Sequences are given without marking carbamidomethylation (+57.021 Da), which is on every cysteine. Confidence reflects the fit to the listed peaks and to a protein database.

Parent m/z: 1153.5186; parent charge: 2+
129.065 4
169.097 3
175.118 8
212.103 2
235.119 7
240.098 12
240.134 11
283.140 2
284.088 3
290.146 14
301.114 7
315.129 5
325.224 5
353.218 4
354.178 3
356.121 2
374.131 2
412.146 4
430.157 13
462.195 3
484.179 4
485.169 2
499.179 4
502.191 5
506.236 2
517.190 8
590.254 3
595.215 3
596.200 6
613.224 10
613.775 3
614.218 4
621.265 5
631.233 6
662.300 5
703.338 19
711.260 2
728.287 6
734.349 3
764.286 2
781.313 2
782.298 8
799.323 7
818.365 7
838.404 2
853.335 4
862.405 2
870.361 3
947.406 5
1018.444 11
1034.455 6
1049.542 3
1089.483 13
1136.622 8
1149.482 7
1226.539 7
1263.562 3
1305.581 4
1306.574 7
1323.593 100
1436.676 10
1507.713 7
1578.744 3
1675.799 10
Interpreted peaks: y1+ +R (175.12), y2+ +D (290.15), y4+ +GD (462.20), y5+ +Q (590.25), y6+ +I (703.34), y7+ +D (818.37), y8+ +E (947.41), y9+ +A (1018.44), y10+ +A (1089.48), y11+ +H (1226.54), y11++ (613.78), y12+ +P (1323.59), y12++ (662.30), y13+ +I (1436.68), y14+ +A (1507.71), y15+ +A (1578.74), y16+ +P (1675.80), y16++ (838.40), b3+ +[Acetyl]-SQG (315.13), b4+ +D (430.16), b5+ +S (517.19), b6+ +N (631.23), b7+ +P (728.29), b8+ +A (799.32), b9+ +A (870.36), y12-H2O+ (1305.58), y12-NH3+ (1306.57), b2-H2O+ (240.10), b4-H2O+ (412.15), b5-H2O+ (499.18), b6-H2O+ (613.22), b7-NH3+ (711.26), b8-H2O+ (781.31), b8-NH3+ (782.30), b9-NH3+ (853.34), int. PA (169.10), int. NP (212.10), int. PH (235.12), int. PAA (240.13), int. NPA (283.14), int. QGD (301.11), int. PAAI (353.22), int. NPAA (354.18), int. GDSN (374.13), int. PHAAE (506.24), int. PHAAED (621.27)
Proposed peptides:
  [Acetyl]-SQGDSNPAAIPHAAEDIQGDDR | 99%
Molecular formula: C93H144N30O39 | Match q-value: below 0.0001 | Source protein: Platelet-activating factor acetylhydrolase IB subunit alpha2 (PAFAH1B2, P68402) | Organism: Homo sapiens | Order not fixed by the main ion series: S1-G3, G19-D20

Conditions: Organism: Homo sapiens. Sample details: strain: HEK293T; material: cells; genotype: overexpression of Flag-tagged Amuc_2172; treatment: bait: Flag-Amuc_2172; extract: anti-Flag immunoprecipitation. Cleaved with trypsin. Fragmentation: HCD; instrument: Orbitrap Fusion Lumos.